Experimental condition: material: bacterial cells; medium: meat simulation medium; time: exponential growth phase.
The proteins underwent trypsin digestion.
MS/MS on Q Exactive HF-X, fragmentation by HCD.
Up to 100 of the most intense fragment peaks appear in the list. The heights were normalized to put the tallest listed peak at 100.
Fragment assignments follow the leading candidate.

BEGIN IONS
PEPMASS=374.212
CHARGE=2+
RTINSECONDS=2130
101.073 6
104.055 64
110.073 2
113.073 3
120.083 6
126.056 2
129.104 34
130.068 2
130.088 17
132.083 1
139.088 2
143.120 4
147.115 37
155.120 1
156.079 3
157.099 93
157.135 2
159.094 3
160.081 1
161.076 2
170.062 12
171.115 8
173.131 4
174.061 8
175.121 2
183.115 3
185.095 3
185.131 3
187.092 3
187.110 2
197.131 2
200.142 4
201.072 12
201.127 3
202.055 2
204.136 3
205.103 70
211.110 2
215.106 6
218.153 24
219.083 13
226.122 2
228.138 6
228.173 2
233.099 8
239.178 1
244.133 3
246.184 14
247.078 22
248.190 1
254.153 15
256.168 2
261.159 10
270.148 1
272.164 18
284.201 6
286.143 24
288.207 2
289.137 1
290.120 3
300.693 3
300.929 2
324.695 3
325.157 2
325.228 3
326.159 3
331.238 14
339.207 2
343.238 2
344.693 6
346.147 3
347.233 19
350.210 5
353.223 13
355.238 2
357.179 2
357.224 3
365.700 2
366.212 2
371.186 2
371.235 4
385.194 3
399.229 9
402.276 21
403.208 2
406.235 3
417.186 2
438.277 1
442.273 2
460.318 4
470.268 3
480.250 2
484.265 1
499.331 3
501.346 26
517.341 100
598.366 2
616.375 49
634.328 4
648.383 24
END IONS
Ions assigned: M immonium at 104.055, y1-H2O at 129.104, y1-NH3 at 130.088, y1 at 147.115, y2-H2O at 200.142, y2-NH3 at 201.127, y2 at 218.153, a2 at 219.083, b2 at 247.078, int. ALA at 256.168, int. VAL at 284.201, int. DVA at 286.143, y3 at 331.238, b3 at 346.147, int. VALA at 355.238, prec-NH3++ at 365.700, int. DVAL at 399.229, y4 at 402.276, b4 at 417.186, y5 at 501.346, y6-H2O at 598.366, y6 at 616.375
Proposed peptides:
* MDVALAK 99%
Mods: none
Elemental formula: C32H58N8O10S
Monoisotopic mass: 746.3997 Da
Matched intensity: 39%
Bond coverage: 6 of 6
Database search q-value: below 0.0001